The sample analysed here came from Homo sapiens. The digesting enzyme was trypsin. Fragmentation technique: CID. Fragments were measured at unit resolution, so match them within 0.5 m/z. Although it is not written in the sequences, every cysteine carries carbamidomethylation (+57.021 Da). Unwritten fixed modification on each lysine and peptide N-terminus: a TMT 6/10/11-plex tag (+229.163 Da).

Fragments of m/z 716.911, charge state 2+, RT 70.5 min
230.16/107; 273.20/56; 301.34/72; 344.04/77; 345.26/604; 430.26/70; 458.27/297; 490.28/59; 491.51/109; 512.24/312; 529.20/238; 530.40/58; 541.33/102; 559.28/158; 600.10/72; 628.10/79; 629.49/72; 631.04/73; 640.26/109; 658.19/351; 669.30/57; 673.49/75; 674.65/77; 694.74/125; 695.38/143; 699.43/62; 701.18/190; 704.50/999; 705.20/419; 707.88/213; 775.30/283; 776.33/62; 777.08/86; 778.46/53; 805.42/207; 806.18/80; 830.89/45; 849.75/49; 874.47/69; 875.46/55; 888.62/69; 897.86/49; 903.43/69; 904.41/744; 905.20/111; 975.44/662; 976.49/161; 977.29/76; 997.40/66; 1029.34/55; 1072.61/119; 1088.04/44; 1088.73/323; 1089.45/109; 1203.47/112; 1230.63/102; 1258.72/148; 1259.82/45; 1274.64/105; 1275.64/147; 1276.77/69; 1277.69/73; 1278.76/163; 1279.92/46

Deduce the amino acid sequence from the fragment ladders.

Precursor (2+) at m/z 716.911: neutral mass 1431.807 Da.

y ladder (C-terminus first), start = water + proton (19.018):
y(n) 529.20: +510.18 = an unassigned stretch
y(n) 775.30: +246.10 = a gap that fits D + M, or F + V, or M(+15.99) + V (order open)
y(n) 874.47: +99.17 = V
y(n) 975.44: +100.97 = T
y(n) 1088.73: +113.29 = L/I
Going from the last y ion to the whole peptide (MH+): 344.08 = D with the terminal +229.16

b ladder from the N-terminus, baseline proton = 1.007:
b1 345.26: +344.25 = D with the terminal +229.16
b2 458.27: +113.01 = L/I
b3 559.28: +101.01 = T
b4 658.19: +98.91 = V
b5 805.42: +147.23 = F
b6 904.41: +98.99 = V
b8 1072.61: +168.20 = a gap that fits A + P (order open)
b9 1258.72: +186.11 = W
Taking water and the last b ion from MH+ leaves 156.08 = R

Reading, N- to C-terminus: DLTVFV<168.20>WR (unresolved stretches are given as masses). Each L may be isoleucine.

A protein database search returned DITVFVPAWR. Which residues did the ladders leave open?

168.20 Da is PA, whose residues add up to 168.090.
Whole peptide: calculated 1431.808 Da, measured 1431.807.

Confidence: 99%
Assignments: b6 904.41 | y8 975.44 | b1 345.26 | b4 658.19 | y9 1088.73 | y4-NH3 512.24 | b2 458.27 | y6 775.30 | y4 529.20 | p-H2O++ 707.88 | b5 805.42 | y8 iso1 976.49 | b3 559.28 | b9 1258.72 | b8 1072.61 | b4-H2O 640.26 | a9 1230.63 | b3-H2O 541.33 | y2-NH3 344.04 | a2 430.26 | y7 874.47 | y6 iso1 776.33 | b9 iso1 1259.82